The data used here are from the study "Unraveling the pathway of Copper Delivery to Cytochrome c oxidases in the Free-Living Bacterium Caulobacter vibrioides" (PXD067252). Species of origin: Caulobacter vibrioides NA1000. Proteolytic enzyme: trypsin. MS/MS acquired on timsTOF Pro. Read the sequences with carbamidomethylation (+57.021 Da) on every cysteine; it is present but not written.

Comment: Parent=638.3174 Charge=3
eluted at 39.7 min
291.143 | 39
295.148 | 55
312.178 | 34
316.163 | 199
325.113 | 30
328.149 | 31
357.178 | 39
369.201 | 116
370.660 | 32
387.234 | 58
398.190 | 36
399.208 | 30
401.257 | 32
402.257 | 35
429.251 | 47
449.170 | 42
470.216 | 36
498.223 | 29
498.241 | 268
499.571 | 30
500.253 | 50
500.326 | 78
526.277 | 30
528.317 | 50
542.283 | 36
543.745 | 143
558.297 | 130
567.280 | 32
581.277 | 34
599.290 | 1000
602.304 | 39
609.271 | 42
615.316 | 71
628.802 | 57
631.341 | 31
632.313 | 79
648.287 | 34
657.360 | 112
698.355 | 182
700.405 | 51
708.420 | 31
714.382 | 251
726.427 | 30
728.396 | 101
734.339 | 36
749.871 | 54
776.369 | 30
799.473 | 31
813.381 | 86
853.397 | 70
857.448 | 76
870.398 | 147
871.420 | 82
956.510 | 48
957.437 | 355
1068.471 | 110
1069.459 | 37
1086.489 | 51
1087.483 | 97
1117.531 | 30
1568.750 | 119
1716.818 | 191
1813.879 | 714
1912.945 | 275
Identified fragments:
| m/z | ion |
|---|---|
| 312.178 | y2 |
| 369.201 | y3 |
| 498.241 | y4 |
| 599.290 | y5 |
| 698.355 | y6 |
| 813.381 | y7 |
| 870.398 | y8 |
| 957.437 | y9 |
| 1086.489 | y10 |
| 543.745 | y10^2 |
| 628.802 | y12^2 |
| 1716.818 | y16 |
| 1813.879 | y17 |
| 528.317 | b5 |
| 657.360 | b6 |
| 714.382 | b7 |
| 956.510 | b9 |
| 295.148 | y2-17 |
| 581.277 | y5-18 |
| 291.143 | y5-18^2 |
| 398.190 | y7-18^2 |
| 470.216 | y9-18^2 |
| 1068.471 | y10-18 |
| 1069.459 | y10-17 |
| 776.369 | y15-18^2 |
| 500.326 | a5 |
| 632.313 | precursor-18^3 |
| 1912.945 | precursor |
| 316.163 | internal PFA |
| 429.251 | internal PFAI |
| 615.316 | internal PFAIEG |
Sequence: VPFAIEGIESGDVTEGHR
Posterior probability: 0.99
Close rivals: -
Molecular formula: C83H129N23O29 | Calculated monoisotopic mass: 1911.9327 Da | Matched intensity: 75% | Backbone bonds with an ion: 14 of 17 | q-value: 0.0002 | Observed mass: 1911.930 Da | Order taken from the database: F3-I5, H17-R18